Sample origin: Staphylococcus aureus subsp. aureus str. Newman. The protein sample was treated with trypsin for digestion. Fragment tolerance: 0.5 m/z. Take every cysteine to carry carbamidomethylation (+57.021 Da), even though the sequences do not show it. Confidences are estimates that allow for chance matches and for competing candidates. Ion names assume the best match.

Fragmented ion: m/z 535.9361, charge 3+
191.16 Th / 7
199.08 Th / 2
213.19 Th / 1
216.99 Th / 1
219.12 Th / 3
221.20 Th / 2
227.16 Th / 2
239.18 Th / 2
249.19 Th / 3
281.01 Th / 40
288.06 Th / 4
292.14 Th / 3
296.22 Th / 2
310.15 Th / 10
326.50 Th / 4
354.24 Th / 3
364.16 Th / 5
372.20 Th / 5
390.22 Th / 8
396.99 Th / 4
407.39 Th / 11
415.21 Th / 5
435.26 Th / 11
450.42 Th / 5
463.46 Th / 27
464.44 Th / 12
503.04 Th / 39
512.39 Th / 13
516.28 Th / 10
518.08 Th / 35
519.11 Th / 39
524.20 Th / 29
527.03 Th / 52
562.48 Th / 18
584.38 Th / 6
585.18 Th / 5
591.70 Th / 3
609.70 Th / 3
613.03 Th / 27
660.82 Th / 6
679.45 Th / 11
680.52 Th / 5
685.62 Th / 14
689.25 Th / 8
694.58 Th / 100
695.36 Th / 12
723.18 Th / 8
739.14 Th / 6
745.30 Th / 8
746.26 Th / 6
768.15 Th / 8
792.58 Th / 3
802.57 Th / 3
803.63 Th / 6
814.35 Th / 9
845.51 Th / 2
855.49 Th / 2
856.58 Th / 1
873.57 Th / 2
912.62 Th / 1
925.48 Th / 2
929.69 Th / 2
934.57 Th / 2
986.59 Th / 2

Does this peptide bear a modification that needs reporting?
None.

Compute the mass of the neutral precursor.
The m/z less the proton mass (1.00728), all multiplied by 3, is 1604.786 Da.

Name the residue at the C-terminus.
It is arginine (R).

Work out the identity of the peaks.
- y4, 516.28
- y5 +Y, 679.45
- y6 +L, 792.58
- y6++, 396.99
- y8 +GH, 986.59
- y9++ +H, 562.48
- y10++ +T, 613.03
- y11++ +Y, 694.58
- y11+++, 463.46
- y12++ +F, 768.15
- y12+++, 512.39
- b2 +AF, 219.12
- b7, 814.35
- b8+++ +L, 310.15
- b10++ +YQ, 609.70
- y11-H2O++, 685.62
- a2, 191.16
- a3, 354.24
- y5 isotope, 680.52

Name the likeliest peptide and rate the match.
AFYTHGHLYQVNR
Est. probability: 99%
Next best: nothing close

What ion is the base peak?
The peak at m/z 694.58 belongs to y11++, i.e. the last 11 residues (YTHGHLYQVNR), charge 2+.

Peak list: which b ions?
b2, b7, b8 and b10.

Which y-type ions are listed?
y4, y5, y6, y8, y9, y10, y11 and y12.